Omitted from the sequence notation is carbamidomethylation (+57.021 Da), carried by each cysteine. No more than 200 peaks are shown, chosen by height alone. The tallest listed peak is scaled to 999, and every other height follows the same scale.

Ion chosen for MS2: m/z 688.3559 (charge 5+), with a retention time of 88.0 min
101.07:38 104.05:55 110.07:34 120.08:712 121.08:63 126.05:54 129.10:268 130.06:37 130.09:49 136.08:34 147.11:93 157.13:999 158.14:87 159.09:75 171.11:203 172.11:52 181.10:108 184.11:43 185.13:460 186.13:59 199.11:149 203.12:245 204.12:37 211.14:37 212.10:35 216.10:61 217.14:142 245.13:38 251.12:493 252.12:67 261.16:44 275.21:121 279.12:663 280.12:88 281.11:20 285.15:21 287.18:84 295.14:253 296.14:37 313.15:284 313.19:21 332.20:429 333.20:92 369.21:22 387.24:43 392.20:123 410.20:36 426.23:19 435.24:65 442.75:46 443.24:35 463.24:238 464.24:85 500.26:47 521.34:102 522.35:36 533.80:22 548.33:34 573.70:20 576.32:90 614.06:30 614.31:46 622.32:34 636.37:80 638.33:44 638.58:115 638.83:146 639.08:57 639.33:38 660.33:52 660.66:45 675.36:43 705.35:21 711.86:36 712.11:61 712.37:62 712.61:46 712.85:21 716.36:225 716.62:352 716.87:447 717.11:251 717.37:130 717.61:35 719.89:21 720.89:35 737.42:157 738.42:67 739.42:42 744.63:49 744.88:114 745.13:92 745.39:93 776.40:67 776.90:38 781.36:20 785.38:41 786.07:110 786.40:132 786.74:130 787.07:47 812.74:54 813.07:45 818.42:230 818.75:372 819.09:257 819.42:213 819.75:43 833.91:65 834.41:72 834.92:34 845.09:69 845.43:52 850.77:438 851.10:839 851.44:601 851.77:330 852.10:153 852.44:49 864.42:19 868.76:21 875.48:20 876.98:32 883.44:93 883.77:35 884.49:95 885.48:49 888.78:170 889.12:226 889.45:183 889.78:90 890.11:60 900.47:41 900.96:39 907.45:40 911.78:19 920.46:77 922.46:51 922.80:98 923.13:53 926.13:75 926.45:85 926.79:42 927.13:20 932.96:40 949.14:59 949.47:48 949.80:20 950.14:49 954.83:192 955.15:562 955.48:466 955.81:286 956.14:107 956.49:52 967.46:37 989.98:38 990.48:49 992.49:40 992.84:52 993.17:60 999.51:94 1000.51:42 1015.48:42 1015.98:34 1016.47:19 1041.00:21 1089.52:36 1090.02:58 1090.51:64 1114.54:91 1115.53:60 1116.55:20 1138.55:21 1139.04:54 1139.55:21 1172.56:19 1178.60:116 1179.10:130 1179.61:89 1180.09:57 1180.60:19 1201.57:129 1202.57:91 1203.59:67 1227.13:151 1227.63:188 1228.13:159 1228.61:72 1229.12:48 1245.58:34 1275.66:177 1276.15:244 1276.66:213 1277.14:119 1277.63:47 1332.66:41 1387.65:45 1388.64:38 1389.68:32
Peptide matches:
1. AIFMIPTNPPPTFRKPELWSDDFTDFVKK | near certain, 99%
Molecular formula: C163H241N37O43S
Monoisotopic mass: 3436.7530 Da
Intensity explained: 63%
Residues whose order the peaks leave open: A1-I2, P6-T7, P11-L18, F26-V27
Assignments:
- Imm-M, 104.05
- Imm-F, 120.08
- Imm-F+i, 121.08
- y1-H2O, 129.10
- y1-NH3, 130.09
- y1, 147.11
- a2, 157.13
- a2+i, 158.14
- Imm-W, 159.09
- internal PT-CO, 171.11
- internal PT-CO+i, 172.11
- internal PT-H2O, 181.10
- internal NP-CO, 184.11
- b2, 185.13
- b2+i, 186.13
- internal PT, 199.11
- internal IP, 211.14
- internal NP, 212.10
- internal TN, 216.10
- internal MI-CO, 217.14
- internal MI, 245.13
- internal FM-CO, 251.12
- internal FM-CO+i, 252.12
- internal IF, 261.16
- y2, 275.21
- internal FM, 279.12
- internal FM+i, 280.12
- internal PTN-H2O, 295.14
- internal PTN-H2O+i, 296.14
- internal PTN, 313.15
- b3, 332.20
- b3+i, 333.20
- y6^2, 369.21
- internal IFM, 392.20
- internal PTNP, 410.20
- internal IPTN, 426.23
- a4, 435.24
- y7^2, 442.75
- y7^2+i, 443.24
- b4, 463.24
- b4+i, 464.24
- y8^2, 500.26
- y4, 521.34
- y4+i, 522.35
- a5, 548.33
- b5, 576.32
- y5, 636.37
- y6, 737.42
- y6+i, 738.42
- y6+2i, 739.42
- y19^3, 786.07
- y19^3+i, 786.40
- y19^3+2i, 786.74
- y19^3+3i, 787.07
- y20^3, 818.42
- y20^3+i, 818.75
- y20^3+2i, 819.09
- y20^3+3i, 819.42
- y21^3, 850.77
- y21^3+i, 851.10
- y21^3+2i, 851.44
- y21^3+3i, 851.77
- y7, 884.49
- y22^3, 888.78
- y22^3+i, 889.12
- y22^3+2i, 889.45
- y22^3+3i, 889.78
- y8, 999.51
- y8+i, 1000.51
- y9, 1114.54
- y9+i, 1115.53
- y19^2, 1178.60
- y19^2+i, 1179.10
- y19^2+2i, 1179.61
- y10, 1201.57
- y10+i, 1202.57
- y10+2i, 1203.59
- y20^2, 1227.13
- y20^2+i, 1227.63
- y20^2+2i, 1228.13
- y21^2, 1275.66
- y21^2+i, 1276.15
- y21^2+2i, 1276.66
- y11, 1387.65
- y11+i, 1388.64

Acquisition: The sample was taken from Homo sapiens. Sample conditions: extract: whole proteome; method: triplex SILAC (light/medium/heavy), basic reversed-phase fractionation, Q Exactive; silac mix: light lenalidomide 1 uM, medium lenalidomide 10 uM, heavy DMSO; fraction: 09. Enzymatic digestion was performed using trypsin. These are HCD spectra.